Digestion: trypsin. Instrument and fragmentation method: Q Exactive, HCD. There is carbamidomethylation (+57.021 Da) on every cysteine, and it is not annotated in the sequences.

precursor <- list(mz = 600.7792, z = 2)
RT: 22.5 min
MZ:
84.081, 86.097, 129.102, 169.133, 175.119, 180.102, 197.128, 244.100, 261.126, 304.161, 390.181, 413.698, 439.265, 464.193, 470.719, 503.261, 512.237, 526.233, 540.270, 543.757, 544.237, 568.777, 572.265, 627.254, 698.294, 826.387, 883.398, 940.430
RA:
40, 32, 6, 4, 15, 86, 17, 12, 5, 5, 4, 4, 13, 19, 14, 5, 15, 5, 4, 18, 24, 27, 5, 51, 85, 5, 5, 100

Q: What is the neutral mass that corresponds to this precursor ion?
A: 1199.544 Da. Working: subtract the proton mass 1.00728 from the m/z, then multiply by 2.

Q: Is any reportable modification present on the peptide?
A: Yes: oxidation on M2 and a diglycine remnant of ubiquitin on K3.

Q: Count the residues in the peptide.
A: Its length is 8 residues.

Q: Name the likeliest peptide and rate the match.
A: LM[+15.9949]K[+114.0429]AYCER
Assignment confidence: confident, 99%

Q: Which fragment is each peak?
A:
m/z 175.12: y1
m/z 304.16: y2
m/z 464.19: y3
m/z 627.25: y4
m/z 698.29: y5
m/z 940.43: y6
m/z 470.72: y6^2
m/z 544.24: y7^2
m/z 261.13: b2
m/z 503.26: b3
m/z 512.24: y7-CH4SO^2
m/z 197.13: b2-CH4SO
m/z 439.27: b3-CH4SO
m/z 568.78: precursor-CH4SO^2
m/z 390.18: M[+15.9949]K[+114.0429] internal
m/z 86.10: immonium L/I

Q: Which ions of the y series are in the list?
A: y1, y2, y3, y4, y5, y6 and y7.

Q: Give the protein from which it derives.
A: Small ubiquitin-related modifier 3 (Sumo3, Q9Z172), residues 42 to 49 (other genes whose proteins hold it: 2).